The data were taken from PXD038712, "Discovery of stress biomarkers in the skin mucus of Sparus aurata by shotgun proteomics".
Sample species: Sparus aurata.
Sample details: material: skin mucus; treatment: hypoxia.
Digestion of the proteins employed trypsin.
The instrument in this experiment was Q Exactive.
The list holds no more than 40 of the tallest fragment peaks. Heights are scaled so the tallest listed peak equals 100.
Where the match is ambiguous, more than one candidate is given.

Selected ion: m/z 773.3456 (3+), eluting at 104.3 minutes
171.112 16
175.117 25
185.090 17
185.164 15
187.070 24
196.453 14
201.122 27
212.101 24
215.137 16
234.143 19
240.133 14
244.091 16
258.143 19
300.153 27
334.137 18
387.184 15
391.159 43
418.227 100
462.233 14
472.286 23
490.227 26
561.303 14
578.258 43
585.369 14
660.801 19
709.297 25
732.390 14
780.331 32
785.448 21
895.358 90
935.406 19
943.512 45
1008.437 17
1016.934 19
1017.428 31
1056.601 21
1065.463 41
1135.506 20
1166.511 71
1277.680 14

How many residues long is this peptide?
The peptide is 23 residues long.

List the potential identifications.
DAFGVSSTSNSVTGIDAMC(cam)PSSK (99%)

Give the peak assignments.
171.11 is internal GI | 185.09 is internal PS | 187.07 is b2 | 201.12 is internal VT | 234.14 is y2 | 240.13 is internal VTG-H2O | 258.14 is internal VTG | 300.15 is internal IDA | 334.14 is b3 | 387.18 is internal TGID | 391.16 is b4 | 418.23 is y4 | 462.23 is a5 | 490.23 is b5 | 578.26 is y5 | 709.30 is y6 | 780.33 is y7 | 895.36 is y8 | 1008.44 is y9 | 1065.46 is y10 | 1166.51 is y11